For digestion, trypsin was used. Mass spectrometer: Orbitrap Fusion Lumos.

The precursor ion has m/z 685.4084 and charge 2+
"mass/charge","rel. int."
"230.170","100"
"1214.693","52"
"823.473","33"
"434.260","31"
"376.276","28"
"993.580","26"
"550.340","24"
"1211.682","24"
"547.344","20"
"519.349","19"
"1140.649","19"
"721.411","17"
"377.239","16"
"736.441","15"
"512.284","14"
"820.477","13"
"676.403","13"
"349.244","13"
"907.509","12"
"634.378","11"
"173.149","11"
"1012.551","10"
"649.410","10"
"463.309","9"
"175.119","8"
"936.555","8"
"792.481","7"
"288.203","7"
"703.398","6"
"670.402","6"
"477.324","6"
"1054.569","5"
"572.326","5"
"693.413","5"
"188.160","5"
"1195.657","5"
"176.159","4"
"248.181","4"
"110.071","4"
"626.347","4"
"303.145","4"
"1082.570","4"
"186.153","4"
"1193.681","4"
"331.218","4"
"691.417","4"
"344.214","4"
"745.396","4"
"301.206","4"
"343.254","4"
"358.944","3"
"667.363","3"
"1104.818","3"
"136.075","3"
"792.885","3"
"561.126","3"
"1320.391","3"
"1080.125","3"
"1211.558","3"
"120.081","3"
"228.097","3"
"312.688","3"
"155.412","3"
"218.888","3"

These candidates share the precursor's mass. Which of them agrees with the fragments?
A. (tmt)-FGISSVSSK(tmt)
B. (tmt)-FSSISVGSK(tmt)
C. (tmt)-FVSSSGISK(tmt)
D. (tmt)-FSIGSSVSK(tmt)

A; (tmt)-FGISSVSSK(tmt).

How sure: 99%
Assigned peaks: 376.276 is y1 +K(tmt) | 463.309 is y2 +S | 550.340 is y3 +S | 649.410 is y4 +V | 736.441 is y5 +S | 823.473 is y6 +S | 936.555 is y7 +I | 993.580 is y8 +G | 377.239 is b1 +(tmt)-F | 434.260 is b2 +G | 547.344 is b3 +I | 634.378 is b4 +S | 721.411 is b5 +S | 820.477 is b6 +V | 907.509 is b7 +S | 703.398 is b5-H2O | 349.244 is a1 | 519.349 is a3 | 693.413 is a5 | 792.481 is a6 | 676.403 is p-H2O++ | 120.081 is F immonium | 230.170 is tag ion